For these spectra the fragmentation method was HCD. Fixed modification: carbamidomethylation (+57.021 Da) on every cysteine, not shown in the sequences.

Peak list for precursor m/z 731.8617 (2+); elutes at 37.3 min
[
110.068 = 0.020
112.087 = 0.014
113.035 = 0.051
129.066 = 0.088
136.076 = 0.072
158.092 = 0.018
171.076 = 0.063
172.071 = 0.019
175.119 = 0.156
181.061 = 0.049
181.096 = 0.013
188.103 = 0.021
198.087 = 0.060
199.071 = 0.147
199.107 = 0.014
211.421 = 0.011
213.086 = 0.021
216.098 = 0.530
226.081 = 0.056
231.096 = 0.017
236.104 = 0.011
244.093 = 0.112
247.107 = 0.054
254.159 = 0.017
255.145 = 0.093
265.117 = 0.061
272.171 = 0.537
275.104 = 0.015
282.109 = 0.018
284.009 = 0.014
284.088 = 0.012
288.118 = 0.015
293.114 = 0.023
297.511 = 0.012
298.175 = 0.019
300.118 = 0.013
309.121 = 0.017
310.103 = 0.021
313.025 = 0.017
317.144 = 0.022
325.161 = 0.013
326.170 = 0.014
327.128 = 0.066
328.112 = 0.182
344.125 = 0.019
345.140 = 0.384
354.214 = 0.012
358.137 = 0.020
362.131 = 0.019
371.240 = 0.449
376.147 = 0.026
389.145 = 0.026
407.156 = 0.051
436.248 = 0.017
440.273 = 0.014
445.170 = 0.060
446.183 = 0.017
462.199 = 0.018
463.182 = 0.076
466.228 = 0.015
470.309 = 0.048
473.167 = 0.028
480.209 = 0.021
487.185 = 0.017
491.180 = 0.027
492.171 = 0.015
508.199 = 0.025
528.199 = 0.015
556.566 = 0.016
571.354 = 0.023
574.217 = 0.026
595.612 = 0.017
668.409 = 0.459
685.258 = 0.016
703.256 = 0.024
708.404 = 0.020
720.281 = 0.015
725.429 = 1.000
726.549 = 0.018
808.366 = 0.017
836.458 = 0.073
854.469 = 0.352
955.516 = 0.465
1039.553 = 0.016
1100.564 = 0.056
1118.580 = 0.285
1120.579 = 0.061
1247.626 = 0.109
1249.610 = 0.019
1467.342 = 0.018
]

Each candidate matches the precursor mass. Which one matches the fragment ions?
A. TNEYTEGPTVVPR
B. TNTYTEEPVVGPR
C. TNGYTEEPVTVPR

A, which is TNEYTEGPTVVPR. Looking at matched b and y ions, we get 14 for A, 6 for B and 7 for C.

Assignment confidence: 0.99
Labelled peaks: 112.09 -> imm(R-NH3), 136.08 -> imm(Y), 158.09 -> y1-NH3, 175.12 -> y1, 181.10 -> internal-PT-H2O, 188.10 -> a2, 198.09 -> b2-H2O, 199.07 -> b2-NH3, 199.11 -> internal-PT, 213.09 -> internal-TE-H2O, 216.10 -> b2, 226.08 -> internal-NE-H2O, 231.10 -> internal-TE, 244.09 -> internal-NE, 247.11 -> internal-YT-H2O, 254.16 -> y2-H2O, 255.15 -> y2-NH3, 265.12 -> internal-YT, 272.17 -> y2, 275.10 -> internal-EY-H2O, 288.12 -> internal-TEG, 293.11 -> internal-EY, 298.18 -> internal-PTV, 317.14 -> a3, 327.13 -> b3-H2O, 328.11 -> b3-NH3, 345.14 -> b3, 354.21 -> y3-NH3, 371.24 -> y3, 389.15 -> internal-NEY-H2O, 407.16 -> internal-NEY, 470.31 -> y4, 480.21 -> a4, 491.18 -> b4-NH3, 508.20 -> b4, 571.35 -> y5, 668.41 -> y6, 708.40 -> y7-NH3, 720.28 -> b6-H2O, 725.43 -> y7, 836.46 -> y8-H2O, 854.47 -> y8, 955.52 -> y9, 1100.56 -> y10-H2O, 1118.58 -> y10, 1247.63 -> y11